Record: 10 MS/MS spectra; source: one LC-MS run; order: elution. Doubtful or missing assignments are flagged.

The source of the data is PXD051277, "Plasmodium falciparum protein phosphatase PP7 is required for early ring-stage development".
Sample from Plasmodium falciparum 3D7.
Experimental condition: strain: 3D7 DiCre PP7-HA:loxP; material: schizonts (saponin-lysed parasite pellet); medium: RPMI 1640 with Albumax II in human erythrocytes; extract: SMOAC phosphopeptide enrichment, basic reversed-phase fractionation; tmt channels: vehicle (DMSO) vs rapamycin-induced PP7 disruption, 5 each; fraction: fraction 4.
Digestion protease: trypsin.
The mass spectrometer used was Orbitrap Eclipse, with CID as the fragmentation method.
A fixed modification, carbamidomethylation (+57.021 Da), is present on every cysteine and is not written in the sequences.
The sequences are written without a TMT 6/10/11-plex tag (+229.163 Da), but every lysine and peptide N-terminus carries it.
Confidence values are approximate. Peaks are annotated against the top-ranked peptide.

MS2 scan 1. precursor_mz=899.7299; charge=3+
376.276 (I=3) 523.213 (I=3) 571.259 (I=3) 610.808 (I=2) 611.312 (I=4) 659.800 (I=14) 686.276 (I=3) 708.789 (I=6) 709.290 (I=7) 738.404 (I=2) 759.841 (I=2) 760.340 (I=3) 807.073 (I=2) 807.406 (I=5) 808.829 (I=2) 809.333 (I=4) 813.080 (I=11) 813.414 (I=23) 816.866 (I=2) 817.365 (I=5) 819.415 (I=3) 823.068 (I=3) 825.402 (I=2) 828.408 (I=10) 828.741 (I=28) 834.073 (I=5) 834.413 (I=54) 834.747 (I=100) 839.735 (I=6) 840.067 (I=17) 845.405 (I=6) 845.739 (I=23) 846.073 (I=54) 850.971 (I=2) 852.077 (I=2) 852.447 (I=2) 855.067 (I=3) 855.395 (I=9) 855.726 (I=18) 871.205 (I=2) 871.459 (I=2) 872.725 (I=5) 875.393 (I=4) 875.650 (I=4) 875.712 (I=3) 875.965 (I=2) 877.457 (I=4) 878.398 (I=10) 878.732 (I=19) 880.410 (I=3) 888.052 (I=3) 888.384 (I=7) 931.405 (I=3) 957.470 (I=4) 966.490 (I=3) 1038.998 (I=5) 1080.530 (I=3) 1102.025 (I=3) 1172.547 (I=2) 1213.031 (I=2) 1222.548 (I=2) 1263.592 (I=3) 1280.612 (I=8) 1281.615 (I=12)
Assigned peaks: y1 +K 376.276, y4 +TNM[Oxidation] 738.404, y5 +N 852.447, y6 +N 966.490, y7 +N 1080.530, y9 +AE 1280.612, b5++ 571.259, b7++ +CD 708.789, b9++ +AE 808.829, y9-NH3 1263.592, b3-H3PO4 523.213, b4-H3PO4 686.276, b7-H3PO4++ 659.800, b9-H3PO4++ 759.841, b10-H3PO4++ 816.866, b7++ M+1 709.290, b9-H3PO4++ M+1 760.340, b9++ M+1 809.333, b10-H3PO4++ M+1 817.365, y9 M+1 1281.615
Suggested sequence: S[Phospho]GS[Phospho]YKCDAENNNTNM[Oxidation]K at M+1 [0.85]

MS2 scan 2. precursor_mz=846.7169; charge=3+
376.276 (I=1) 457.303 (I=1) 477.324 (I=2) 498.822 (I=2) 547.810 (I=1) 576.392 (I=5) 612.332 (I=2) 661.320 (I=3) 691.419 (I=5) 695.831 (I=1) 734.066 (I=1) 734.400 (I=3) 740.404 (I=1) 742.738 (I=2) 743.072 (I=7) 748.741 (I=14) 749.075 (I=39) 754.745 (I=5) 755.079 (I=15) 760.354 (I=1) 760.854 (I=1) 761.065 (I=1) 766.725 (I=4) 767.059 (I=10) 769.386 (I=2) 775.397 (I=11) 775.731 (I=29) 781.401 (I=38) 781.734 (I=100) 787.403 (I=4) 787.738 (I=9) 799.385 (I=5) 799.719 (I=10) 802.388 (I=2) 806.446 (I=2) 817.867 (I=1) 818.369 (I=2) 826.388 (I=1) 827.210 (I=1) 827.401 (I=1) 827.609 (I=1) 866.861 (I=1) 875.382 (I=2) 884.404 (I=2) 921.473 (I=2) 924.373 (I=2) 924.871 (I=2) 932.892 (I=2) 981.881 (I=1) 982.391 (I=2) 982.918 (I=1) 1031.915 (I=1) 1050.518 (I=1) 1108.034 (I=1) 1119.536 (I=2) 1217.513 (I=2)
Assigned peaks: y1 +K 376.276, y2 +T 477.324, y3 +V 576.392, y4 +D 691.419, y5 +D 806.446, y6 +D 921.473, y7 +E 1050.518, y8 +S[Phospho] 1217.513, b6++ 661.320, b9++ +S[Phospho]ED 866.861, b10++ +D 924.373, b11++ +D 981.881, y8-H3PO4 1119.536, b4-H3PO4++ 457.303, b5-H3PO4++ 547.810, b6-H3PO4++ 612.332, b7-H3PO4++ 695.831, b8-H3PO4++ 760.354, b9-H3PO4++ 817.867, b10-H3PO4++ 875.382, b11-H3PO4++ 932.892, b8-H3PO4++ M+1 760.854, b9-H3PO4++ M+1 818.369, b10++ M+1 924.871, b11++ M+1 982.391
Suggested sequence: RKTS[Phospho]T[Phospho]ES[Phospho]EDDDVTK [0.60] / RKT[Phospho]ST[Phospho]ES[Phospho]EDDDVTK [0.20] / RKT[Phospho]S[Phospho]TES[Phospho]EDDDVTK [0.05]
Positional isomers that this scan does not fully resolve.

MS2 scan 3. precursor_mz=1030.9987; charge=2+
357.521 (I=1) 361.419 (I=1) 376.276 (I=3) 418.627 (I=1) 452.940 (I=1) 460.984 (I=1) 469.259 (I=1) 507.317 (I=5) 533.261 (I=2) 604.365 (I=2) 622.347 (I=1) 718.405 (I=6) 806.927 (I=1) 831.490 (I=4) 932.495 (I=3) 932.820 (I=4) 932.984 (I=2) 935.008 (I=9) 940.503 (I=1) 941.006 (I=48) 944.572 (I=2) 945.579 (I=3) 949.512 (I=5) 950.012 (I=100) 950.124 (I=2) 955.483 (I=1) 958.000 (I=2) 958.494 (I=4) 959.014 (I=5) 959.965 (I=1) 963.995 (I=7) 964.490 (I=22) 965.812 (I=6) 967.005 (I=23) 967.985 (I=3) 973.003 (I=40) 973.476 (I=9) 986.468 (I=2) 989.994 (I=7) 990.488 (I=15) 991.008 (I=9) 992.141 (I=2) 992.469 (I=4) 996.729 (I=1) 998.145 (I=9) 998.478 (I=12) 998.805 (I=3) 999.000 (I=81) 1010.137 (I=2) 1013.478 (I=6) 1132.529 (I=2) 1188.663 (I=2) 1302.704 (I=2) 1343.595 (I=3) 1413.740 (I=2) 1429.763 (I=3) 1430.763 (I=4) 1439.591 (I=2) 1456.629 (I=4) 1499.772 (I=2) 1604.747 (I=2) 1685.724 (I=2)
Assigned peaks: y1 +K 376.276, y3 +NN 604.365, y4 +N 718.405, y5 +I 831.490, y6 +I 944.572, y10 1429.763, b10 1456.629, b3-H3PO4 533.261, y6 M+1 945.579, y10 M+1 1430.763
Suggested sequence: M[Oxidation]SS[Phospho]QNNEIINNNK at M+1 [0.40] / M[Oxidation]S[Phospho]SQNNEIINNNK at M+1 [0.40]
Positional isomers that this scan does not fully resolve.

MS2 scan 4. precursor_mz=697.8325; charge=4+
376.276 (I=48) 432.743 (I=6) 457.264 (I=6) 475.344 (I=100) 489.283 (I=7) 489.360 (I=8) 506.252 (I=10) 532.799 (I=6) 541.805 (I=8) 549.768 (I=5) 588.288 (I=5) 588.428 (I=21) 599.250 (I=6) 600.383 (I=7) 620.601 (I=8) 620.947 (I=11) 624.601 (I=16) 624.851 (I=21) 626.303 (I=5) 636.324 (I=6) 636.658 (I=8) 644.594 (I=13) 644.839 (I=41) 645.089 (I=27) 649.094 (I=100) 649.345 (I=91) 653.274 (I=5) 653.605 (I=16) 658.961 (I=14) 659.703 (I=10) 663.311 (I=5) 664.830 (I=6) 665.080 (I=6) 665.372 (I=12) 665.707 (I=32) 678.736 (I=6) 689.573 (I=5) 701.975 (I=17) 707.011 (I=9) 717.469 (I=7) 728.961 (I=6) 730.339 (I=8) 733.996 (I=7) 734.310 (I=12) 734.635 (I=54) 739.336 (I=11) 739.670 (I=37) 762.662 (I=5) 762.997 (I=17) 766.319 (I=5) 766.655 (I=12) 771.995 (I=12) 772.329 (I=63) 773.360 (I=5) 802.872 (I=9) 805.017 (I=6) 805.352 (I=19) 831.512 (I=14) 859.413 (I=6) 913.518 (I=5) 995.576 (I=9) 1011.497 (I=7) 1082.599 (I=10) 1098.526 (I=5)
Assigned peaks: y1 +K 376.276, y2 +V 475.344, y3 +I 588.428, y4 +E 717.469, y5 +N 831.512, y13+++ 739.670, b11+++ 653.274, b14+++ +NEI 771.995, b15+++ +V 805.017, y6-NH3++ 489.283
Suggested sequence: NNNS[Phospho]KNS[Phospho]S[Phospho]HLYNEIVK [0.40] / NNNS[Phospho]KNS[Phospho]SHLY[Phospho]NEIVK [0.05] / NNNSKNS[Phospho]S[Phospho]HLY[Phospho]NEIVK [0.05]
Positional isomers that this scan does not fully resolve.

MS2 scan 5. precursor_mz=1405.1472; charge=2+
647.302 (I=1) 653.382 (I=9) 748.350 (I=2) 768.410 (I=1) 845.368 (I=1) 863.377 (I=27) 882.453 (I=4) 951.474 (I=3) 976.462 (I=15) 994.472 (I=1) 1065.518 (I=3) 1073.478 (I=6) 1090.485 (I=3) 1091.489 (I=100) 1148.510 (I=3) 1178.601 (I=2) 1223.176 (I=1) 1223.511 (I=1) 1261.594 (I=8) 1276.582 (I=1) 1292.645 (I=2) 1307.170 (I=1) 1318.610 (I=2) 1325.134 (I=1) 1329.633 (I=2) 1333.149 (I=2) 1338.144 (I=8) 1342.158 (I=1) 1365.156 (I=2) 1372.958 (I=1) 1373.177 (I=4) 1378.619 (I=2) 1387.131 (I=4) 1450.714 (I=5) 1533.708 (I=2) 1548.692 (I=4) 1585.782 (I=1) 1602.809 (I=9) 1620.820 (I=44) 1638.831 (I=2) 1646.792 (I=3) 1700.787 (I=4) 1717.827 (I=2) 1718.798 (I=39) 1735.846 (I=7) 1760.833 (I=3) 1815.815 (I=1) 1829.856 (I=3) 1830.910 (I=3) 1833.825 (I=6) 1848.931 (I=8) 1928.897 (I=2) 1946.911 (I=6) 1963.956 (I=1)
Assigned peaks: y3 +YNK 653.382, y4 +D 768.410, y5 +N 882.453, y8 +LNS[Phospho] 1276.582, y11 +GTN 1548.692, y13 +GI 1718.798, y14 +N[Deamidated] 1833.825, y15 +L 1946.911, b3 +ECQ 647.302, b4 +T 748.350, b5 +D 863.377, b6 +L 976.462, b7 +N[Deamidated] 1091.489, b8 +G 1148.510, b9 +I 1261.594, b10 +G 1318.610, b12 +TN 1533.708, b13 +L 1646.792, b14 +N 1760.833, y6-H3PO4 951.474, y7-H3PO4 1065.518, y8-H3PO4 1178.601, y9-H3PO4 1292.645, y11-H3PO4 1450.714, y13-H3PO4 1620.820, y13-H2O 1700.787, y14-H3PO4 1735.846, y14-H2O 1815.815, y15-H3PO4 1848.931, y15-H2O 1928.897, y16-H3PO4 1963.956, b5-H2O 845.368, b7-H2O 1073.478, b15-H3PO4 1829.856
Suggested sequence: ECQTDLN[Deamidated]GIGTNLNS[Phospho]NDYNK [0.90]

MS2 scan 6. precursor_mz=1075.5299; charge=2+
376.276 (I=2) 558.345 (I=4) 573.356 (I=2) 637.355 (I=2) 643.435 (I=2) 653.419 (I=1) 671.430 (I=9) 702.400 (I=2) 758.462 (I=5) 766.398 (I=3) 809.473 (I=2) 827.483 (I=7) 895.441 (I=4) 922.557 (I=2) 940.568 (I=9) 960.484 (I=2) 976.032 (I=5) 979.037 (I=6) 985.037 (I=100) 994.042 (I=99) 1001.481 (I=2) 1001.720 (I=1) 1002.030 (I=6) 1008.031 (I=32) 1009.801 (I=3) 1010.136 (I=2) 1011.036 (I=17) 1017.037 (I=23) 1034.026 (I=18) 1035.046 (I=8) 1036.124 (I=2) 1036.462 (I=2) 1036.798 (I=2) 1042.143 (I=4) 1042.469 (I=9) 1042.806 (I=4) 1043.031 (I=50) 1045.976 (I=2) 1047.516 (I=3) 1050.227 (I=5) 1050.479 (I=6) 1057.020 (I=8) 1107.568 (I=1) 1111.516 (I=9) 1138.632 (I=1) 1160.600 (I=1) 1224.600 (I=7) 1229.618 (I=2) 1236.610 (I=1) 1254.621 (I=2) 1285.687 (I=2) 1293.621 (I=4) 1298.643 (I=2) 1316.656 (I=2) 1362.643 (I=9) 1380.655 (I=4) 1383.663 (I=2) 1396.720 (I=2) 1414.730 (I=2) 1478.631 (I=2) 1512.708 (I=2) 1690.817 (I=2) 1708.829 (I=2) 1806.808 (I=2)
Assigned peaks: y1 +K 376.276, y3 +M[Oxidation]N 637.355, y4 +E 766.398, y5 +E 895.441, y7 +SE 1111.516, y8 +I 1224.600, y10 +SS[Phospho] 1478.631, y14 1806.808, b4 558.345, b5 +I 671.430, b6 +S 758.462, b10 1254.621, b11 +E 1383.663, b12 +E 1512.708, y3-CH4SO 573.356, y4-CH4SO 702.400, y6-CH4SO 960.484, y7-CH4SO 1047.516, y8-CH4SO 1160.600, y9-H3PO4 1293.621, y10-H3PO4 1380.655, y14-H3PO4 1708.829, b5-H2O 653.419, b7-H3PO4 827.483, b8-H3PO4 940.568, b9-H2O 1107.568, b10-H2O 1236.610, b11-H3PO4 1285.687, b12-H3PO4 1414.730, a5 643.435, precursor-CH4SO++ 1043.031
Suggested sequence: LGGTISS[Phospho]ISEEEM[Oxidation]NK at M+1 [0.98]

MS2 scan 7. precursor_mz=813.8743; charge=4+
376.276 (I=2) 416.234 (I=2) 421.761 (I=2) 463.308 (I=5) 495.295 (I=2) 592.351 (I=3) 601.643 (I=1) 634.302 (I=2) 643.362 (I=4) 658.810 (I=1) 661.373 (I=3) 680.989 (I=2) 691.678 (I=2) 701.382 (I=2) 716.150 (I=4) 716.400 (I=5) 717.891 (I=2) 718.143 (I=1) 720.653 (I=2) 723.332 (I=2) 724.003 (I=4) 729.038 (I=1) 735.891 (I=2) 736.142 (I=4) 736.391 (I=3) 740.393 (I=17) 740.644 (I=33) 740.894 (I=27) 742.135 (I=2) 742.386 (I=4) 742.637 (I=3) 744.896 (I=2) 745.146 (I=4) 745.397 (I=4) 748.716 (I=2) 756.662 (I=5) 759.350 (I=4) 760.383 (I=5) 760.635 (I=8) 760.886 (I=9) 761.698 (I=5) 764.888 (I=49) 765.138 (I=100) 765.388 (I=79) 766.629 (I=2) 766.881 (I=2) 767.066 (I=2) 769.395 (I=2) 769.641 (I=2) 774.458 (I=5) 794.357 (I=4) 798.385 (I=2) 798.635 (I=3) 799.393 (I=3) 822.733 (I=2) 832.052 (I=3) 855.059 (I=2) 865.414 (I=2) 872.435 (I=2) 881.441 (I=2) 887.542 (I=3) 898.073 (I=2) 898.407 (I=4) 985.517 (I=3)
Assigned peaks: y1 +K 376.276, y2 +S 463.308, y3 +E 592.351, y4 +S[Phospho] 759.350, y5 +L 872.435, y6 +I 985.517, b2 +AD 416.234, b9+++ 634.302, b12+++ +S[Phospho]AE 756.662, b13+++ +I 794.357, b14+++ +L 832.052, y4-H3PO4 661.373, y5-H3PO4 774.458, y6-H3PO4 887.542, b4-H3PO4++ 421.761, b5-H3PO4++ 495.295, b7-H3PO4++ 658.810, b8-H3PO4++ 723.332
Suggested sequence: ADKS[Phospho]FCS[Phospho]EKS[Phospho]AEILS[Phospho]ESK [0.90]

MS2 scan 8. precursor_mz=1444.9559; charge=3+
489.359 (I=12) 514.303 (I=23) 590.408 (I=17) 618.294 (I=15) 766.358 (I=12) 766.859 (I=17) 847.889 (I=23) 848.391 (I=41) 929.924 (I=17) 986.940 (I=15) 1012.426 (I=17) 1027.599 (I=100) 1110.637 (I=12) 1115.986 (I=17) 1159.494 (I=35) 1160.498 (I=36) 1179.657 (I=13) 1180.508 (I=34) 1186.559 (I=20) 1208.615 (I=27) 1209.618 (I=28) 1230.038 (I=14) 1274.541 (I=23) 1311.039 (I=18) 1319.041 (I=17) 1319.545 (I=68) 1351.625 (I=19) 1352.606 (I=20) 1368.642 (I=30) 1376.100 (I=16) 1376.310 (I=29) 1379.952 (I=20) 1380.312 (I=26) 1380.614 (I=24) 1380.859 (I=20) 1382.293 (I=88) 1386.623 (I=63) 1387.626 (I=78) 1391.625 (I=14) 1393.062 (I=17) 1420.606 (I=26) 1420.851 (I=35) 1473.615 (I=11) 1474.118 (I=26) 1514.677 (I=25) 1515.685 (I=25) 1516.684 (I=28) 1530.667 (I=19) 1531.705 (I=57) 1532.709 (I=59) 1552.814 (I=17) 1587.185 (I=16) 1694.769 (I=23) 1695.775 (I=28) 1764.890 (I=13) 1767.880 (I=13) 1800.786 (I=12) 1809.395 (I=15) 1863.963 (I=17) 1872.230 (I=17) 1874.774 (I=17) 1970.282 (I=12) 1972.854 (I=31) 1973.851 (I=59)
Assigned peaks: y2 +IK 489.359, y3 +T 590.408, y7 1027.599, y7++ 514.303, y8 +T[Phospho] 1208.615, y9 +C 1368.642, y10 +Y 1531.705, y10++ 766.358, y11 +Y 1694.769, y11++ 847.889, b6 1012.426, b7 +F 1159.494, b9 +NI 1386.623, b10 +Q 1514.677, b14 1972.854, y8-H3PO4 1110.637, y9-NH3 1351.625, y10++ M+1 766.859, y11++ M+1 848.391, b7 M+1 1160.498, y8 M+1 1209.618, b9 M+1 1387.626, b10 M+1 1515.685, b10 M+2 1516.684, y10 M+1 1532.709, y11 M+1 1695.775, b14 M+1 1973.851
Suggested sequence: NM[Oxidation]DQDYFNIQDDEVEEENYYYCT[Phospho]PPNETIK at M+2 [0.90]

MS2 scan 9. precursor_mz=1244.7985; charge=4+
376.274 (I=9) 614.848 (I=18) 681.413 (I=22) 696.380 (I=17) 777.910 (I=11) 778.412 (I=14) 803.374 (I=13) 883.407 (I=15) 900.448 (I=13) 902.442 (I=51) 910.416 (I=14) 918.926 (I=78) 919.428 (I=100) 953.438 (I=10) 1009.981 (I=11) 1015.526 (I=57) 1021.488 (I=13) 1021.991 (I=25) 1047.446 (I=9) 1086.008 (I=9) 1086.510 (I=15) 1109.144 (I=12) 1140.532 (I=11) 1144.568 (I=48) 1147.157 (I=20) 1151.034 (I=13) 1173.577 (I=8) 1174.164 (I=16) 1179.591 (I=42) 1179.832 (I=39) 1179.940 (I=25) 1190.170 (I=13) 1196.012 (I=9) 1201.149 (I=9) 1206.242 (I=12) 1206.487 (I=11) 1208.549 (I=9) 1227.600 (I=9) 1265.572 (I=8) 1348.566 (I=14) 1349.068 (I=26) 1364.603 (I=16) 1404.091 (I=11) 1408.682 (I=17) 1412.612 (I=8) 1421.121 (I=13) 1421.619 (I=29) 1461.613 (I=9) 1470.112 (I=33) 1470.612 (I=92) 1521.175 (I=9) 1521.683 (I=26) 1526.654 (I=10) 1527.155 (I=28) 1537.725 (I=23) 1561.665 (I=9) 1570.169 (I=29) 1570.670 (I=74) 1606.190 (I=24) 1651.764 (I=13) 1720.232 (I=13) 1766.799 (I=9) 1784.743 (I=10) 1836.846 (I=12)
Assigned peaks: y1 +K 376.274, y4 +GTF 681.413, y8++ 614.848, y9++ +Y 696.380, y10++ +Y 777.910, y14++ 1021.488, y15++ +E 1086.008, y19++ 1348.566, y21++ +NE 1470.112, y22++ +L 1526.654, y23++ +S 1570.169, b5 803.374, b6 +V 902.442, b7 +I 1015.526, b8 +E 1144.568, b10 +TY 1408.682, b11 +E 1537.725, b12 +N 1651.764, b14 +NA 1836.846, y20-H2O++ 1404.091, y21-H3PO4++ 1421.121, y23-H3PO4++ 1521.175, y23-NH3++ 1561.665, b9-H2O 1227.600, y10++ M+1 778.412, y14++ M+1 1021.991, y15++ M+1 1086.510, y19++ M+1 1349.068, y21-H3PO4++ M+1 1421.619, y21++ M+1 1470.612, y23-H3PO4++ M+1 1521.683, y22++ M+1 1527.155, y23++ M+1 1570.670
Suggested sequence: NDTENVIETYENNASLNES[Phospho]NDEENEDEYYYDRIGTFK at M+1 [0.95]

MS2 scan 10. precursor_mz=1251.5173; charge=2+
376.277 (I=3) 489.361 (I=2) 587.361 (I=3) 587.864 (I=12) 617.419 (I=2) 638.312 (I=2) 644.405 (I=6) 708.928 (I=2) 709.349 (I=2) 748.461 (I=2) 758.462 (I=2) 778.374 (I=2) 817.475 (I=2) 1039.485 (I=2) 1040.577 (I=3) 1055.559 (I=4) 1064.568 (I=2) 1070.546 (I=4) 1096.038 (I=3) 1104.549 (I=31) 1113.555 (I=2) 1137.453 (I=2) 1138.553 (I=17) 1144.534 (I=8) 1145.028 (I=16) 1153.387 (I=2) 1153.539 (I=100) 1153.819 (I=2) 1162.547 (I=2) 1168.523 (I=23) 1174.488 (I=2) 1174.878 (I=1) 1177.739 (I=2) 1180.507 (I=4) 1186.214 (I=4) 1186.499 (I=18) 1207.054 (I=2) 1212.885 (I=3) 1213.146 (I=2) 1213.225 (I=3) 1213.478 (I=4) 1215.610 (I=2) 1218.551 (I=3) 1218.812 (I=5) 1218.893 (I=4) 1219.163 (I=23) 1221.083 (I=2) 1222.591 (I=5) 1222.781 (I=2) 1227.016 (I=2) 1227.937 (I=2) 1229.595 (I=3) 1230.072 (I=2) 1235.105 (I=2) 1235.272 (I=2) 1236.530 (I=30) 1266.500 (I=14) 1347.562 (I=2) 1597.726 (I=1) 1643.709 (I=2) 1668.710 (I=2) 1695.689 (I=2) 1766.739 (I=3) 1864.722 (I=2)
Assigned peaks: y1 +K 376.277, y2 +L 489.361, y3 +Q 617.419, y4 +M 748.461, y8 1236.530, y13 1864.722, b3 +S[Phospho]IQ 638.312, b4 +A 709.349, b7 +S[Phospho]NF 1137.453, b8 +E 1266.500, y5-H3PO4 817.475, y8-H3PO4 1138.553, y9-H2O 1347.562, y13-H3PO4 1766.739, b5-H3PO4 778.374, b7-H3PO4 1039.485, b8-H3PO4 1168.523
Suggested sequence: S[Phospho]IQAS[Phospho]NFEPS[Phospho]GS[Phospho]MQLK [0.98]